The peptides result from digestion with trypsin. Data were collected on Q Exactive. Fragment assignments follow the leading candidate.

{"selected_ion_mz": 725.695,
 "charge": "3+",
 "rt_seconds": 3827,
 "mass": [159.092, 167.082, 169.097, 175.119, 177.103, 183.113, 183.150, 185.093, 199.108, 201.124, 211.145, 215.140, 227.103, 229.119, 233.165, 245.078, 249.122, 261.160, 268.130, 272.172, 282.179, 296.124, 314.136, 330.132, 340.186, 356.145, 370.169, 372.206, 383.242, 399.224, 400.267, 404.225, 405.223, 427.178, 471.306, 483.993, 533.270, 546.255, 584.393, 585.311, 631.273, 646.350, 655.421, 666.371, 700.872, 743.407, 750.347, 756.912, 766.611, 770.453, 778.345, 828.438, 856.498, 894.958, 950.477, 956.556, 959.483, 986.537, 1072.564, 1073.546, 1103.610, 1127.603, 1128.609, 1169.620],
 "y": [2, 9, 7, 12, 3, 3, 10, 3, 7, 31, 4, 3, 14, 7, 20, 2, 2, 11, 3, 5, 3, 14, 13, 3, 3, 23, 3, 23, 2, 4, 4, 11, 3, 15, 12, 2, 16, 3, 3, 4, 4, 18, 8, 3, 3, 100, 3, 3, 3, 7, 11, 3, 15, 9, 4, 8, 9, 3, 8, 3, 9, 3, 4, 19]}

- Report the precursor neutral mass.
  Multiplying (m/z − 1.00728) by 3 gives a neutral mass of 2174.063 Da.

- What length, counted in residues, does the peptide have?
  The peptide is 19 residues long.

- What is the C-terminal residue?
  Arginine, written R.

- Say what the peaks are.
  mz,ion
175.119,y1+
404.225,y3+
533.270,y4+
646.350,y5+
743.407,y6+
372.206,y6++
856.498,y7+
1072.564,y9+
1169.620,y10+
585.311,y10++
229.119,b2+
201.124,a2+
167.082,int(PS-H2O)
183.150,int(LP-CO)
185.093,int(PS)
199.108,int(PE-CO)
211.145,int(LP)
227.103,int(PE)
296.124,int(PSE-H2O)
314.136,int(PSE)
330.132,int(EEA)
340.186,int(LPE)
356.145,int(PEE)
631.273,int(PEEAFG)

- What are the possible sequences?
  DLPEEAFGFPSELPLETQR, 99%

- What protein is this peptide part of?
  Sulfate transporter (Slc26a2, Q62273), residues 15 to 33.

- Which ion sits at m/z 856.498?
  m/z 856.498: y7+, the last 7 residues (LPLETQR), charge 1+.